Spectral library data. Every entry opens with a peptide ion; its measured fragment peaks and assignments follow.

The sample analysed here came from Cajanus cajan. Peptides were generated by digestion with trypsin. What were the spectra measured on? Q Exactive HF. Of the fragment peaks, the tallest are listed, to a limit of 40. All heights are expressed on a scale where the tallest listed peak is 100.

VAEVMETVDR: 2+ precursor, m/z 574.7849
136.0758	7	?
143.1180	42	a2
155.1179	8	?
158.0923	9	y1-NH3
167.0814	7	?
171.1128	70	b2
173.0920	6	internal AE-CO
175.1190	69	y1
183.1130	19	internal TV-H2O
185.0922	8	?
201.0868	18	internal AE
201.1233	15	internal TV
222.2200	27	?
222.2337	8	?
233.0952	7	internal ME-CO
261.0901	9	internal ME
300.1552	35	b3
490.2620	31	y4
566.2930	26	?
601.2947	11	y5-H2O
619.3054	37	y5
629.3743	14	?
630.3732	14	?
633.3012	14	?
704.3516	12	?
705.3587	13	?
750.3445	100	y6
789.4091	8	?
816.4752	8	?
834.3995	10	?
845.4521	13	?
849.4131	58	y7
887.5116	14	?
946.4962	9	?
960.4481	11	y8-H2O
974.4917	7	?
977.4925	7	?
978.4567	50	y8
992.5037	14	?
1049.4918	35	y9
Estimated confidence: 99%

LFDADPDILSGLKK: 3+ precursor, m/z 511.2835
147.1126	14	y1
159.0763	47	internal DA-CO
175.1190	20	?
185.0920	16	internal DP-CO
187.0713	42	internal DA
213.0869	66	internal DP
217.0968	14	?
222.0122	27	?
233.1649	83	a2
235.1077	21	internal FD-CO
261.1594	19	b2
263.1024	44	internal FD
269.0880	10	?
275.2073	22	y2
302.0981	26	internal DAD
326.1705	26	internal PDI
328.1134	20	internal DPD
334.1390	9	internal FDA
359.2392	9	?
360.2430	11	?
376.1849	14	b3
445.3130	22	y4
449.1666	16	internal FDAD
472.3242	11	?
473.3273	20	?
485.8001	51	y9²⁺
532.3449	67	y5
562.2498	19	b5
619.3931	13	?
620.3950	41	?
621.3979	52	?
645.4290	61	y6
696.3926	9	?
735.4836	11	?
758.5129	39	y7
792.5030	9	?
849.5272	22	?
873.5397	35	y8
970.5927	100	y9
1085.6215	13	y10
Estimated confidence: 99%

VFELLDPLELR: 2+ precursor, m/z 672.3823
175.1187	6	y1
183.1491	2	internal PL-CO
197.1283	3	?
199.1801	1	internal LL-CO
211.1438	2	internal PL
215.1392	4	internal EL-CO
219.1490	37	a2
227.1752	1	internal LL
229.1184	3	internal LD
243.1338	3	internal EL
247.1438	24	b2
249.1232	3	internal FE-CO
277.1179	10	internal FE
288.2026	12	y2
340.1860	1	internal PLE
376.1860	15	b3
376.2106	1	?
390.2020	5	internal FEL
444.2490	1	?
610.3549	3	y5-NH3
627.3818	100	y5
738.3943	2	?
742.4090	16	y6
748.3997	4	?
855.4922	16	y7
968.5761	14	y8
1079.6078	3	y9-H2O
1097.6188	17	y9
1244.6923	1	y10
Estimated confidence: 99%

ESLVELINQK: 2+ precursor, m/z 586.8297
171.0765	14	?
173.1288	14	internal SL-CO
181.0611	16	?
185.1290	15	?
185.1651	30	?
189.0872	17	a2
199.0714	49	b2-H2O
201.1230	17	internal SL
215.1390	21	internal EL-CO
217.0817	27	b2
223.5561	34	?
228.1345	14	internal IN
229.1186	27	internal VE
243.1096	30	internal NQ
243.1340	20	internal EL
257.1610	22	y2-H2O
258.1450	31	y2-NH3
266.1502	21	?
275.1715	19	y2
288.1188	18	?
312.1555	51	b3-H2O
342.2026	28	internal LVE
354.1776	20	?
355.1604	24	?
359.1556	25	?
360.1589	27	?
372.1879	42	y3-NH3
383.2302	21	?
389.2142	85	y3
411.2234	23	b4-H2O
428.2226	16	?
445.2484	16	?
455.2331	19	?
473.2441	19	?
502.2987	56	y4
615.3823	65	y5
726.4150	27	y6-H2O
727.4019	16	y6-NH3
744.4252	100	y6
843.4931	49	y7
Estimated confidence: 99%